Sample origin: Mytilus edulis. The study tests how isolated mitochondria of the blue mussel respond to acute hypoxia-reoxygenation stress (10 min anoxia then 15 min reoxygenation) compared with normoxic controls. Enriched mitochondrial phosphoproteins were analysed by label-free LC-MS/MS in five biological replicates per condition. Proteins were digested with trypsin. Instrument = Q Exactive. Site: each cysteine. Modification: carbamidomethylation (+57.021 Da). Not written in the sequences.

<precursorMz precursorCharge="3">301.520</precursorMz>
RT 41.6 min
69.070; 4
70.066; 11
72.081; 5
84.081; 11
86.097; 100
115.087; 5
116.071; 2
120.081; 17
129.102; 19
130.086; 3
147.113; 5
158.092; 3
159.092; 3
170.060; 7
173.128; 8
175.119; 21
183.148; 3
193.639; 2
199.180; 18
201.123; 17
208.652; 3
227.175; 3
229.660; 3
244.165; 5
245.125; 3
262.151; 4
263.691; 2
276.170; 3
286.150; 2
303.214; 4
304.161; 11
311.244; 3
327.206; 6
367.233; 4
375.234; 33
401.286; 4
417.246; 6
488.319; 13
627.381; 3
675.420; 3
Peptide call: FKPLIER
Confidence: 98%
PTMs: none
Molecular formula: C43H71N11O10
Intensity explained: 55%
Backbone bonds with an ion: 4 of 6
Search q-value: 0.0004
Neutral mass: 901.538 Da
Stretches of unproven order: F1-K2, P3-L4
Peak labels: 175.119 y1 | 304.161 y2 | 417.246 y3 | 627.381 y5 | 276.170 b2 | 158.092 y1-17 | 286.150 y2-18 | 199.180 internal LI-28 | 227.175 internal LI | 70.066 P immonium | 84.081 K-17 immonium | 86.097 L/I immonium | 120.081 F immonium